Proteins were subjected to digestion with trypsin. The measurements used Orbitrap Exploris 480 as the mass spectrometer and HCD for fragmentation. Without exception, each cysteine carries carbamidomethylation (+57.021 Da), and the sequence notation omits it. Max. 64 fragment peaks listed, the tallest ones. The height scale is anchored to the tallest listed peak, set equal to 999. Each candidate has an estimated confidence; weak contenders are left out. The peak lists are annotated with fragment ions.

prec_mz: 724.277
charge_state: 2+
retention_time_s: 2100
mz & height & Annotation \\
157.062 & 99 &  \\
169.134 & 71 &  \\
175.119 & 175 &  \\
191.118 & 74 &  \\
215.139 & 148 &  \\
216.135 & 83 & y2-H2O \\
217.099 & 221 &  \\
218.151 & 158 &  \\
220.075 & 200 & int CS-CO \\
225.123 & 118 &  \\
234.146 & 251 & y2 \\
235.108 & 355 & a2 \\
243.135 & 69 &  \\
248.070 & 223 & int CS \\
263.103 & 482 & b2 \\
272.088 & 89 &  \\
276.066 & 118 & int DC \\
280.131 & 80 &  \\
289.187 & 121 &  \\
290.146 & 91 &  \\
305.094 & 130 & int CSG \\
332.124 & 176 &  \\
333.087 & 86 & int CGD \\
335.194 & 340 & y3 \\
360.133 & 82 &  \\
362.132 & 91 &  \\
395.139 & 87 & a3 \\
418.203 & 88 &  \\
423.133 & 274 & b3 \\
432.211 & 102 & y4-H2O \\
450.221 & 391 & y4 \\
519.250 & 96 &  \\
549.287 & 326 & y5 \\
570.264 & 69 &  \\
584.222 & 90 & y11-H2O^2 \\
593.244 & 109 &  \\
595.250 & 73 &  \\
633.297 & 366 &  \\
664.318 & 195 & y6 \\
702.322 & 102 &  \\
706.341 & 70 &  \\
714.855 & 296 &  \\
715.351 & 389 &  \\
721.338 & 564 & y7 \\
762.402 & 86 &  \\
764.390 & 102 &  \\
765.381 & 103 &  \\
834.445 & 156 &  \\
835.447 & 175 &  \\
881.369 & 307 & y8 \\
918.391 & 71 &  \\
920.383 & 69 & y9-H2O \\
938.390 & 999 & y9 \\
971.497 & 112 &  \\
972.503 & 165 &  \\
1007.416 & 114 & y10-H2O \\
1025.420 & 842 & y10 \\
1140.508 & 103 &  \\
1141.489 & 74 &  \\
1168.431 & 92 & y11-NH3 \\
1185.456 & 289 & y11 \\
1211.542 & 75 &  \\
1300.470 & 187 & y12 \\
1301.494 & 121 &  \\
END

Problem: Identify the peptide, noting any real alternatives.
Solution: FDCSGCGDVDTSK
Reliability: 99%

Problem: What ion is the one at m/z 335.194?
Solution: m/z 335.194 is due to y3, that is, the last 3 residues (TSK), charge 1+.

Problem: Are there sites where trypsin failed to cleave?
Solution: Missed sites: 0.

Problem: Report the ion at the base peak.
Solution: What appears at m/z 938.390 is y9, namely the last 9 residues (GCGDVDTSK), charge 1+.

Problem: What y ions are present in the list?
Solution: y2, y3, y4, y5, y6, y7, y8, y9, y10, y11 and y12.